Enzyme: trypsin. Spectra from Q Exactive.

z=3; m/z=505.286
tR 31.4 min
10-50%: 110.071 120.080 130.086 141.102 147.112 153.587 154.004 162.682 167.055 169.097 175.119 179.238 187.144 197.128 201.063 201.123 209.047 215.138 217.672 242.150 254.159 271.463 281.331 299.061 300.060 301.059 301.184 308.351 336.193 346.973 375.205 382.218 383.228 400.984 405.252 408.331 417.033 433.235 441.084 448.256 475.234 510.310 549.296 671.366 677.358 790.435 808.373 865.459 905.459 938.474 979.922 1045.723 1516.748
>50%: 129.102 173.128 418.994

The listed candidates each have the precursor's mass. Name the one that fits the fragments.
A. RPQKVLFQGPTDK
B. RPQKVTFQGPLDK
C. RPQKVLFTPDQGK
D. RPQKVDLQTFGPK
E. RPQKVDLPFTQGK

Option D. b and y ion matches: 5 for A, 5 for B, 5 for C, 10 for D and 8 for E.

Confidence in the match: 99%
Fragment matches: immonium F = 120.080 | y1-H2O = 129.102 | y1-NH3 = 130.086 | y1 = 147.112 | b2 = 254.159 | y3 = 301.184 | b3 = 382.218 | y4 = 448.256 | b4 = 510.310 | y5 = 549.296 | y6 = 677.358 | y7 = 790.435 | y8 = 905.459